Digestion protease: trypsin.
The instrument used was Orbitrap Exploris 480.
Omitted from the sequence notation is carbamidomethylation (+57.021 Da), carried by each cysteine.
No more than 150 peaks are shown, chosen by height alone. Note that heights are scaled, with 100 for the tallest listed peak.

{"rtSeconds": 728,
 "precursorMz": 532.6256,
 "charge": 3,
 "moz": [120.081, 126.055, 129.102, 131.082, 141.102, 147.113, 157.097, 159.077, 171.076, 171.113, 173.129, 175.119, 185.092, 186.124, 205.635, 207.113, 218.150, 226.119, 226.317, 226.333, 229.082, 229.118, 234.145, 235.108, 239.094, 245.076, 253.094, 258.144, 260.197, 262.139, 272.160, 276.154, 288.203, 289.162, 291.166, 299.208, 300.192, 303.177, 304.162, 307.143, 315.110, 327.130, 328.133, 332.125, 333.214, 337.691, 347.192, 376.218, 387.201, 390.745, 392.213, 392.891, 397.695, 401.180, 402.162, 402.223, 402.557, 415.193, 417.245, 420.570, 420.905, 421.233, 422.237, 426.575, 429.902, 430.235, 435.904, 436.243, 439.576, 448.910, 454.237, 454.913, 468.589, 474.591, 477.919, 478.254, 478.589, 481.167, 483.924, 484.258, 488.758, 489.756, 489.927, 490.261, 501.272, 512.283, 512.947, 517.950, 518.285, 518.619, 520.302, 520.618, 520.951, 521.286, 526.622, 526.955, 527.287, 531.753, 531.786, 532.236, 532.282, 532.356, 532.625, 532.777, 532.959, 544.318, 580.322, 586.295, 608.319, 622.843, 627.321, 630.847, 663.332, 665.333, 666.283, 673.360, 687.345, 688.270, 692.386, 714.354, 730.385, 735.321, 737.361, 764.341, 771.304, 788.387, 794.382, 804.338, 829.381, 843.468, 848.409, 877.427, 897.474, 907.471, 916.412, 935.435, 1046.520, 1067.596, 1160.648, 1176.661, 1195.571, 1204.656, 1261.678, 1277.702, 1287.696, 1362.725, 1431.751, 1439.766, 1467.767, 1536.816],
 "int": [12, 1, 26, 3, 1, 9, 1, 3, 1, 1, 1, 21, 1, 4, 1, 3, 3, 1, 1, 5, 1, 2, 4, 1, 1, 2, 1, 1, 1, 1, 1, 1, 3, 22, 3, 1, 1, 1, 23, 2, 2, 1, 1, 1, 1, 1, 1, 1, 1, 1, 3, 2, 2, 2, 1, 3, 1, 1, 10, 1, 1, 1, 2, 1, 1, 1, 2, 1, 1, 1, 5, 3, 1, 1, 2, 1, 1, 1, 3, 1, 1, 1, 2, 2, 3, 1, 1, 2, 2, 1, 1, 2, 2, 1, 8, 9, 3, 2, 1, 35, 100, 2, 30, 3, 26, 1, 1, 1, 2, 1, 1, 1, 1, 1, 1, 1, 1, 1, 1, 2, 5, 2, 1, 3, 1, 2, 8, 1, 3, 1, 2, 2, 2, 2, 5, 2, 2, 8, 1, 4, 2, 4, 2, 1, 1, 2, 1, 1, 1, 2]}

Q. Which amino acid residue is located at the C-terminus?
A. K, lysine.

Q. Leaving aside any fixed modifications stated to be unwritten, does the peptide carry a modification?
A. None.

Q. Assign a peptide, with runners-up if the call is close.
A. {"RPRPTTVTTGHTGSK": 0.99}

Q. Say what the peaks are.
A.
129.102  y1-H2O
147.113  y1
205.635  b3++
234.145  y2
291.166  y3
392.213  y4
526.622  prec-H2O+++
526.955  prec-NH3+++
527.287  prec-NH3+++ 13C
532.625  prec+++
532.959  prec+++ 13C
586.295  y6
687.345  y7
692.386  b6-NH3
788.387  y8
1067.596  b10
1176.661  a11
1204.656  b11
1287.696  b12-H2O
1362.725  b13
1431.751  b14-H2O
1439.766  y14

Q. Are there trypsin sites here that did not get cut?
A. Missed sites: 0.

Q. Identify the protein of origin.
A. calcium/calmodulin-dependent protein kinase (Camk1d, A6JLY7), residues 371 to 385.

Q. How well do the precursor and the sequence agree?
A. The calculated m/z is 532.6253, so the error is +0.6 ppm.